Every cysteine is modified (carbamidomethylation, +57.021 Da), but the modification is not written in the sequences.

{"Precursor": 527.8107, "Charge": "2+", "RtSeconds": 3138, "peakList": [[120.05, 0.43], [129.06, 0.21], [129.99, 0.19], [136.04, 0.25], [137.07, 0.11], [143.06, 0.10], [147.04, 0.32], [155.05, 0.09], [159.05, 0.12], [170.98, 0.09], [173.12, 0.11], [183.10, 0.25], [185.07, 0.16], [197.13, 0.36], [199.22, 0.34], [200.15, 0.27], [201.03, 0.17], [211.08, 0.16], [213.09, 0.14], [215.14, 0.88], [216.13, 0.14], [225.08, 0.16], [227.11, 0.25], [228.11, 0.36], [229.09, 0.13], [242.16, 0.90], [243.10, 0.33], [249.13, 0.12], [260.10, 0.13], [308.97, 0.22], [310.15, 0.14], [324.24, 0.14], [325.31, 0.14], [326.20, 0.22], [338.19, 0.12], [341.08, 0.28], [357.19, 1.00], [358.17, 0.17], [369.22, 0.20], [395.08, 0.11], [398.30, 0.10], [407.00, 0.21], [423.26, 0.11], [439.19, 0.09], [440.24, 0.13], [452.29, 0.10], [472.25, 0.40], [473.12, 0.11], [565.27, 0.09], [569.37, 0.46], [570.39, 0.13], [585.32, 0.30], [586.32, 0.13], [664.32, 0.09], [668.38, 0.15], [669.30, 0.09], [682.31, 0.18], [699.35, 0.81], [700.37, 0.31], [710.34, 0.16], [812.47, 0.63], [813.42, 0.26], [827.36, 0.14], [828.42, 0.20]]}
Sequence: ELLNIDPIK [0.99]
PTMs: none | Molecular formula: C48H83N11O15 | Calculated mass: 1053.6070 Da | Error: -0.2 ppm | Backbone bonds with an ion: 7 of 8 | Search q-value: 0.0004 | Protein match: SAGA complex subunit ADA2 (ADA2, Q02336) | Precursor neutral mass: 1053.607 Da
Labelled peaks: 147.04 [y(1)], 260.10 [y(2)], 357.19 [y(3)], 472.25 [y(4)], 585.32 [y(5)], 699.35 [y(6)], 812.47 [y(7)], 129.06 [y(1)-H2O], 242.16 [y(2)-H2O], 682.31 [y(6)-NH3], 225.08 [b(2)-H2O], 338.19 [b(3)-H2O], 452.29 [b(4)-H2O], 565.27 [b(5)-H2O], 215.14 [a(2)], 358.17 [y(3) isotope], 473.12 [y(4) isotope], 586.32 [y(5) isotope], 700.37 [y(6) isotope], 813.42 [y(7) isotope]

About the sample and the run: Sample origin: Saccharomyces cerevisiae. Proteolysis was carried out with trypsin. Acquired on Orbitrap Fusion with HCD. MS2 resolution: low (0.5 m/z tolerance).